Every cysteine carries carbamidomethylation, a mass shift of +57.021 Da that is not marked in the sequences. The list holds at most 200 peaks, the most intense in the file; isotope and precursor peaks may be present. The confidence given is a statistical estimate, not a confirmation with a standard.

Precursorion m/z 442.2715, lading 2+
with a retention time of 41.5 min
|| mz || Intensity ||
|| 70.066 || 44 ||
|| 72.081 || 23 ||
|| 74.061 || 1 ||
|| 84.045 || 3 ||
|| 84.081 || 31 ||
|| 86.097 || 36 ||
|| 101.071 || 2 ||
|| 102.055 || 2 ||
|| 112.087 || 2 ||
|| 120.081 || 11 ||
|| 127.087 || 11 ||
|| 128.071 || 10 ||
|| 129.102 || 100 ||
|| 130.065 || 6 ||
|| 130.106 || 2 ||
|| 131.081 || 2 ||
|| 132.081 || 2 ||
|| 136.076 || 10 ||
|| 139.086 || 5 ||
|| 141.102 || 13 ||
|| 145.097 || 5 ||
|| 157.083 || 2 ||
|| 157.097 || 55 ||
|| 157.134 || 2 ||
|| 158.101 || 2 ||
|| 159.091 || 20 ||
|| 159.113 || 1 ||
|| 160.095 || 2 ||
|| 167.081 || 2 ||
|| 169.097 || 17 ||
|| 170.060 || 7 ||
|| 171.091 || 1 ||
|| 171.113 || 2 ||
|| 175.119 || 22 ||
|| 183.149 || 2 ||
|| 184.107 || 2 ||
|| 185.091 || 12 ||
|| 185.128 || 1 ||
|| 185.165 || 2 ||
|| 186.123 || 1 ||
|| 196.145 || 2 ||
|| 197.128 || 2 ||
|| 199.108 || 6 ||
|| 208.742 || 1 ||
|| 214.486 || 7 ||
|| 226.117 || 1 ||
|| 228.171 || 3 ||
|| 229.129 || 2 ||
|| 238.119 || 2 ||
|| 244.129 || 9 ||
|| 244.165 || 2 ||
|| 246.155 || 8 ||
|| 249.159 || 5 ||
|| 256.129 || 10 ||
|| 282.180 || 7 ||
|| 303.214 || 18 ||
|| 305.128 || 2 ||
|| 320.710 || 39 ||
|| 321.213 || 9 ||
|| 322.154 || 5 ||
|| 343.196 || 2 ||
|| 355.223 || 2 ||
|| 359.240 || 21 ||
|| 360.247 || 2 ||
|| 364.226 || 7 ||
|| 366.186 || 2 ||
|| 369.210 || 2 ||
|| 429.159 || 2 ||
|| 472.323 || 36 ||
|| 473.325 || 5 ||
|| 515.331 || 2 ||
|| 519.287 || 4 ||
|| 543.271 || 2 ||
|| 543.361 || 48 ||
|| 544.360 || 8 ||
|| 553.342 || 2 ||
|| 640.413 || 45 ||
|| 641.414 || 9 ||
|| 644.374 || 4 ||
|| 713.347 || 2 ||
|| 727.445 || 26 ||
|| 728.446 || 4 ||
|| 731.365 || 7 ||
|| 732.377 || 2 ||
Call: GVSPALIAR (confidence 99%)
Elemental formula: C39H70N12O11 | Calculated mass: 882.5287 Da | Mass error: -0.3 ppm | Backbone bonds with an ion: 7 of 8 | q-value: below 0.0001 | Protein match: Uncharacterized protein (DPMN_021268, A0A9D4NNH3) | Location: 83-91
Labelled peaks: a2 at 129.102; b2 at 157.097; y5 at 543.361; y6 at 640.413; immonium P at 70.066; y6 2+ at 320.710; y4 at 472.323; immonium L/I at 86.097; y7 at 727.445; immonium V at 72.081; y1 at 175.119; y3 at 359.240; internal PA at 169.097; internal PA-CO at 141.102; internal SP at 185.091; internal SPA at 256.129; y6 isotope at 641.414; y6 2+ isotope at 321.213; b3 at 244.129; y2 at 246.155; y5 isotope at 544.360; internal PAL at 282.180; y7 2+ at 364.226; y4 isotope at 473.325; b2-H2O at 139.086; y7 isotope at 728.446; internal SPAL at 369.210; y2-NH3 at 229.129; internal SPA-H2O at 238.119; a2 isotope at 130.106; internal SP-H2O at 167.081; b2 isotope at 158.101; internal AL-CO at 157.134; y3 isotope at 360.247; y7-H2O 2+ at 355.223; immonium R-NH3 at 112.087; b3-H2O at 226.117; internal AL at 185.128

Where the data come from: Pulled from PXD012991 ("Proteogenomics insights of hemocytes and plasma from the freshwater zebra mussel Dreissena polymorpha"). The sample derives from Dreissena polymorpha. Digestion of the proteins employed trypsin. The data come from Q Exactive.